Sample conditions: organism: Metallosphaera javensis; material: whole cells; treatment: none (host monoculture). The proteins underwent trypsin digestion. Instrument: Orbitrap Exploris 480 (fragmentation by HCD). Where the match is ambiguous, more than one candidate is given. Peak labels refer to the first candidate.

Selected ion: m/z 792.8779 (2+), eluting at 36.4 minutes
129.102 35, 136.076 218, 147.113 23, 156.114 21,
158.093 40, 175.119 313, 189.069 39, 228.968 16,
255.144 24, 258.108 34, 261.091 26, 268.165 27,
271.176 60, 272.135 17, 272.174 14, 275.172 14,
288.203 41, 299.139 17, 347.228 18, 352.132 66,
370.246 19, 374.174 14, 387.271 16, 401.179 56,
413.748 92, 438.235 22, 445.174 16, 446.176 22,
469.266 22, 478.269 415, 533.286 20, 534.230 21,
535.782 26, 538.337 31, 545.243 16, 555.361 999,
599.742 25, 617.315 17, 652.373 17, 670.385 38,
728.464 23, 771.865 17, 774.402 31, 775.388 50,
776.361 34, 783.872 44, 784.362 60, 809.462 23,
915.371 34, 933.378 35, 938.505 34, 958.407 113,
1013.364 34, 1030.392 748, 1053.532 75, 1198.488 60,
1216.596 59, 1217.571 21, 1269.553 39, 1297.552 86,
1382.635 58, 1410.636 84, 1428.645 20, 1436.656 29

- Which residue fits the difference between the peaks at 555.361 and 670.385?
  Gap 115.024: aspartate (D), residue mass 115.027.

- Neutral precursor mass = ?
  Neutral mass = 2 × (m/z − 1.00728) = 1583.741 Da.

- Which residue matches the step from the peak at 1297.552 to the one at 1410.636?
  Peak-to-peak difference 113.084; matches leucine or isoleucine (L/I), residue mass 113.084.

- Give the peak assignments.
  175.119 (y1); 288.203 (y2); 387.271 (y3); 555.361 (y5); 670.385 (y6); 413.748 (y7++); 478.269 (y8++); 535.782 (y9++); 617.315 (y10++); 189.069 (b2); 352.132 (b3); 915.371 (b7); 1030.392 (b8); 1198.488 (b10); 599.742 (b10++); 1297.552 (b11); 1410.636 (b12); 158.093 (y1-NH3); 271.176 (y2-NH3); 370.246 (y3-NH3); 538.337 (y5-NH3); 652.373 (y6-H2O); 809.462 (y7-NH3); 938.505 (y8-NH3); 469.266 (y8-H2O++); 1053.532 (y9-NH3); 1216.596 (y10-NH3); 1013.364 (b8-NH3); 1269.553 (a11); 1382.635 (a12); 783.872 (parent-H2O++); 784.362 (parent-NH3++); 268.165 (internal PAV); 272.135 (internal RD); 401.179 (internal DER); 136.076 (immonium Y)

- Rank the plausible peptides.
  MGYYDERDPAVLR, 0.99

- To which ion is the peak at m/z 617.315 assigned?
  Assignment for m/z 617.315: y10++, i.e. the last 10 residues (YDERDPAVLR), charge 2+.

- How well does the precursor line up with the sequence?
  From the calculated m/z, 792.8774, an error of +0.6 ppm follows.